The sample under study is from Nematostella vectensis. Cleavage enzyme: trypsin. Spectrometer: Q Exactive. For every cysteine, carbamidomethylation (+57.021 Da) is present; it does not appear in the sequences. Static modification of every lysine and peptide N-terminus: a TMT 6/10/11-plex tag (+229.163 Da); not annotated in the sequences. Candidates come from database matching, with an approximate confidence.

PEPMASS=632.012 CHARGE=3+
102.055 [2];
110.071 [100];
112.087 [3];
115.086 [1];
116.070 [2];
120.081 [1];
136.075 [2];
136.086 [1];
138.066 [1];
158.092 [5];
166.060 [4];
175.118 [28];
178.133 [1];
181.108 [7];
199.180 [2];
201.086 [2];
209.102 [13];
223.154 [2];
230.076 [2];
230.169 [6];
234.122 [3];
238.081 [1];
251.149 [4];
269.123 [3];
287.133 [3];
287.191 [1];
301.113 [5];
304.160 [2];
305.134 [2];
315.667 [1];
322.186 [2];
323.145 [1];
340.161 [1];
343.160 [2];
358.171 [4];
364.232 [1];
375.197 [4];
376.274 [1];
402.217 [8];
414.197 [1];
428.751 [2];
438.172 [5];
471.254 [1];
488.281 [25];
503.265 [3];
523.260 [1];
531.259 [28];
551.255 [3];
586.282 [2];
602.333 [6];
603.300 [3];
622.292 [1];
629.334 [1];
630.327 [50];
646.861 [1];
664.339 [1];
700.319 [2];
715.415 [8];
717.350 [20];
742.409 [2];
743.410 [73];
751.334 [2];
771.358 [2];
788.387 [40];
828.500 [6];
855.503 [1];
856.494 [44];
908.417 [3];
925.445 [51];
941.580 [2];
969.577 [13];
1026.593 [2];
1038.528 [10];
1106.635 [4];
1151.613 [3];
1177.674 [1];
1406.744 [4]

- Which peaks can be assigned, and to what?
  y1 = 175.12, y2 = 304.16, y3 = 375.20, y4 = 488.28, y6 = 717.35, y7 = 788.39, y8 = 925.45, y9 = 1038.53, y10 = 1151.61, b1 = 287.19, b2 = 402.22, b3 = 531.26, b4 = 630.33, b5 = 743.41, b6 = 856.49, b7 = 969.58, b8 = 1106.64, b9 = 1177.67, b11 = 1406.74, y1-NH3 = 158.09, y2-NH3 = 287.13, y3-NH3 = 358.17, y4-NH3 = 471.25, y5-NH3 = 586.28, y6-NH3 = 700.32, y7-NH3 = 771.36, y8-NH3 = 908.42, a3 = 503.27, a4 = 602.33, a5 = 715.42, a6 = 828.50, a7 = 941.58, internal HA-CO = 181.11, internal AE = 201.09, internal HA = 209.10, internal IH-CO = 223.15, internal ND = 230.08, internal IH = 251.15, internal AND = 301.11, internal IHA = 322.19, internal HAN = 323.15, internal NDI = 343.16, internal LIH = 364.23, internal ANDI = 414.20, internal HAND = 438.17, E immonium = 102.06, H immonium = 110.07, R-NH3 immonium = 112.09, whole tag = 230.17

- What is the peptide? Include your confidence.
  1. GDEVLLIHANDIAER: 99%

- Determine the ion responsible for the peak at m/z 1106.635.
  That's b8 at m/z 1106.635, in other words the first 8 residues (GDEVLLIH), charge 1+.

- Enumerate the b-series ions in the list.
  b1, b2, b3, b4, b5, b6, b7, b8, b9 and b11.

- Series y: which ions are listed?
  y1, y2, y3, y4, y6, y7, y8, y9 and y10.

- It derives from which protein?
  UspA domain-containing protein (NEMVEDRAFT_v1g237392, A7SNQ5), residues 35 to 49.